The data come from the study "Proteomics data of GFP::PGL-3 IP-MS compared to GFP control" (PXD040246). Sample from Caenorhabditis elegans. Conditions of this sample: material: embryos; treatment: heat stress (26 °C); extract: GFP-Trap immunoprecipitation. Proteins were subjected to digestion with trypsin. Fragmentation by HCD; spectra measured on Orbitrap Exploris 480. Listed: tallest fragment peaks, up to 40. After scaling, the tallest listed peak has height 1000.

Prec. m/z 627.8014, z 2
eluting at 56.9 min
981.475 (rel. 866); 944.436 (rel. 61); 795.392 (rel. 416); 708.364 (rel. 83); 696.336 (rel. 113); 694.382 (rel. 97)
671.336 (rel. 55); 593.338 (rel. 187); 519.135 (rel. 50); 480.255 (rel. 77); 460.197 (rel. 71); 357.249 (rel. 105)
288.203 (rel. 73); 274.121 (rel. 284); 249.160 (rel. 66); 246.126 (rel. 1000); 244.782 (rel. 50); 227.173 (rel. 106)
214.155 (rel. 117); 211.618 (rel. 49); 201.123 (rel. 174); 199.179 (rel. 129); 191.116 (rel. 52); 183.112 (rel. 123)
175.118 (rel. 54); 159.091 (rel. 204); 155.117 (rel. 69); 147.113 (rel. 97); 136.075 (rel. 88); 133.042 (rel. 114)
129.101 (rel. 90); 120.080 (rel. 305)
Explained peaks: 120.08: imm F; 133.04: a1+; 159.09: imm W; 175.12: y1+; 246.13: a2+; 274.12: b2+; 460.20: b3+; 480.26: y4+; 593.34: y5+; 708.36: y6+; 795.39: y7+; 981.48: y8+
Putative IDs:
  C[Carbamidomethyl]LWSDLFTGR (prob. 0.99)
Chemical formula: C56H83N15O16S | Theoretical neutral mass: 1253.5863 Da | Share of listed intensity explained: 68% | Bond coverage: 6 of 9 | Protein match: Ran GTPase-activating protein 2 (ran-2, P34342) | Residues: 509-518 | Precursor neutral mass: 1253.588 Da | Order not fixed by the main ion series: C1-L2, F7-G9